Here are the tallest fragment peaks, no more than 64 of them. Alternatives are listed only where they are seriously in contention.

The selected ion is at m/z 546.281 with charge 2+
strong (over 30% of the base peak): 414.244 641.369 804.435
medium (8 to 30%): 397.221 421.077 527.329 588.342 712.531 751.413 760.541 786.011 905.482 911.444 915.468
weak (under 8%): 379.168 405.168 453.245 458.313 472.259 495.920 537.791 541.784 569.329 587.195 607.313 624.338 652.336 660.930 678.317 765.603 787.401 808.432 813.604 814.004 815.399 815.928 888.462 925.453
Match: DATYNLPAAR (0.99)
Mods: none | Molecular formula: C47H74N14O16 | Intensity explained: 59% | Protein: Carbohydrate-binding protein (P43SY_008408, A0AAD5QAK1) | Protein positions: 33-42 | Neutral mass: 1090.547 Da
Peak annotations: 414.244 (y4) | 527.329 (y5) | 641.369 (y6) | 804.435 (y7) | 905.482 (y8) | 453.245 (y8²⁺) | 397.221 (y4-NH3) | 787.401 (y7-NH3) | 888.462 (y8-NH3)

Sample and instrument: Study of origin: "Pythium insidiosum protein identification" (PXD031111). Material from Pythium sp. PV So7 was analysed. Conditions of this sample: strain: Pi-S; material: cell-free culture filtrate; medium: Sabouraud dextrose broth; time: 7 days; treatment: 37 °C (body temperature). Protein cleavage by trypsin. Which instrument? Bruker Daltonics micrOTOF series.